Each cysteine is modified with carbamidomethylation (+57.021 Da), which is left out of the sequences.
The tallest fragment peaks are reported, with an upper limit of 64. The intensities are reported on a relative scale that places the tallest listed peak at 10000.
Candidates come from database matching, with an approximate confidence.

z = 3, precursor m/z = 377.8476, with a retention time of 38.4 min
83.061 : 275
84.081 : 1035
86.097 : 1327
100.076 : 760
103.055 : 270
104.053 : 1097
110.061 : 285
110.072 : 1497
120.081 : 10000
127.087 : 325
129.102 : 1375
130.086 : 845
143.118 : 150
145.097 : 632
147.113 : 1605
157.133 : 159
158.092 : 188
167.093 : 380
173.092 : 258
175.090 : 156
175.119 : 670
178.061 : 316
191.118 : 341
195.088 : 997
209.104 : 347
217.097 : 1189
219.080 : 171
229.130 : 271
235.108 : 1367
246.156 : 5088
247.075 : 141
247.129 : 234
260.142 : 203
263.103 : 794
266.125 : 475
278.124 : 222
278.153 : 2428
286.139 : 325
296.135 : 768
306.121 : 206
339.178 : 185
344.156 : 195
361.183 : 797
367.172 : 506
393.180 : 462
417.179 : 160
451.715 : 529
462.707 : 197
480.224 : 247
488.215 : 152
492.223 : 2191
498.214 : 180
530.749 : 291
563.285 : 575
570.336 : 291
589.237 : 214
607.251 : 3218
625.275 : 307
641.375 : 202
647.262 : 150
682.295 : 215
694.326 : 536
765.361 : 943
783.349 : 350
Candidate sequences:
1. ATGHAMGLDMK - confident, 99%
PTMs: none | Chemical formula: C46H78N14O15S2 | Theoretical neutral mass: 1130.5212 Da | Error: -0.2 ppm | Intensity explained: 35% | Backbone bonds with an ion: 9 of 10
Peak annotations: 278.153 y2, 147.113 y1, 110.072 immonium H, 129.102 y1-H2O, 86.097 immonium L/I, 104.053 immonium M, 84.081 immonium K-NH3, 765.361 y7, 130.086 y1-NH3, 296.135 internal-TGH, 145.097 a2, 563.285 y5, 694.326 y6, 451.715 y8^2, 367.172 b4, 266.125 internal-GHA, 393.180 y3, 286.139 internal-GLD, 530.749 y10^2, 173.092 b2, 480.224 y9^2, 278.124 internal-TGH-H2O, 260.142 y2-H2O, 339.178 a4, 417.179 internal-MGLD

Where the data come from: The biological source of the sample is Segatella baroniae B14. Conditions of this sample: strain: B14; material: cells; medium: M2-B. Protein digestion was performed with trypsin. The mass spectrometer used was Q Exactive HF, with HCD as the fragmentation method.